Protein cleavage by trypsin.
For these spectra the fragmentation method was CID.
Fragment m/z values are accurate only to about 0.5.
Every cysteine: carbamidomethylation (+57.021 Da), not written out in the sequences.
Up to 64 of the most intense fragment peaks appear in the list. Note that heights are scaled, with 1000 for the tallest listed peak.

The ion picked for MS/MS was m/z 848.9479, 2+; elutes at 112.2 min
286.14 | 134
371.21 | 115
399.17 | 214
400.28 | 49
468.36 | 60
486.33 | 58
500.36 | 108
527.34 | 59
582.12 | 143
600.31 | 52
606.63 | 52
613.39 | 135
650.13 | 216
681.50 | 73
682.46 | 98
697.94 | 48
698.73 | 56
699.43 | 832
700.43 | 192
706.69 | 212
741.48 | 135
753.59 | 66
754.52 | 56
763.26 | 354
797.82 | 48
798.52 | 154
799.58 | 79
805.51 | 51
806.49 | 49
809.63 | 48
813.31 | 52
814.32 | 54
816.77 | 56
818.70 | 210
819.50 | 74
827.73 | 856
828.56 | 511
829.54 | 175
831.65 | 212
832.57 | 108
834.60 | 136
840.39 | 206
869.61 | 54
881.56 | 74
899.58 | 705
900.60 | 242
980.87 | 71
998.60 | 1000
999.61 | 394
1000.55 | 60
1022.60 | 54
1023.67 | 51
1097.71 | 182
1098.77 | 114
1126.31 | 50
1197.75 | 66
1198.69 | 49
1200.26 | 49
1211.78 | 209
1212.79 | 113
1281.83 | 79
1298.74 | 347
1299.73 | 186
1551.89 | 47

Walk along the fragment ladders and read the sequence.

The precursor m/z of 848.9479 at charge 2+ translates to a neutral mass of 1695.881 Da.

y ions: C-terminus first, starting mass water plus a proton (19.018):
y? 500.36: +481.34 = residues not identified by this step
y? 613.39: +113.03 = L/I
y? 741.48: +128.09 = K/Q
y? 899.58: +158.10 = possibly A + S, or G + T
y? 998.60: +99.02 = V
y? 1097.71: +99.11 = V
y? 1211.78: +114.07 = N
y? 1298.74: +86.96 = S
MH+ exceeds the last y ion by 398.15, corresponding to residues not identified by this step

b series | from N-terminus | start H+ (1.007):
b2 286.14: +285.13 = possibly E + R, or V + W
b3 399.17: +113.03 = L/I
b4 486.33: +87.16 = S
b5 600.31: +113.98 = N
b6 699.43: +99.12 = V
b7 798.52: +99.09 = V
b8 869.61: +71.09 = A
b? 1197.75: +328.14 = residues not identified by this step
Delta mass, final b ion to full peptide (MH+ minus water): 481.13 = residues not identified by this step

b 869.61 plus y 741.48 differs from the neutral mass plus two protons by 86.81 = S

From these steps alone: <gap 285.13>LSNVVAS(K/Q)L<gap 481.34>. Mass does not tell L from I, so L stands for either.

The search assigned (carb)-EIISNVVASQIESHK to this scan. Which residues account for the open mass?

285.13 Da is (carb)-EI, whose residues add up to 285.132.
481.34 Da is ESHK, whose residues add up to 481.228.
Its calculated mass is 1695.879 Da, and the precursor gives 1695.881.

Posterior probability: 0.90
Fragment annotation: b2+ (286.14) | y3+ or a3+ (371.21) | b3+ (399.17) | b3+ isotope (400.28) | b4-H2O+ (468.36) | b4+ (486.33) | y4+ (500.36) | b5+ (600.31) | y11++ (606.63) | y5+ (613.39) | y12++ (650.13) | b6-H2O+ (681.50) | b6-NH3+ (682.46) | b6+ (699.43) | b6+ isotope (700.43) | y13++ (706.69) | y6+ (741.48) | y14++ (763.26) | b7+ (798.52) | b7+ isotope (799.58) | b8+ (869.61) | y8-H2O+ (881.56) | y8+ (899.58) | y8+ isotope (900.60) | y9+ (998.60) | y9+ isotope (999.61) | y10+ (1097.71) | y10+ isotope (1098.77) | b11+ (1197.75) | b11+ isotope (1198.69) | y11+ (1211.78) | y11+ isotope (1212.79) | y12-NH3+ (1281.83) | y12+ (1298.74) | y12+ isotope (1299.73)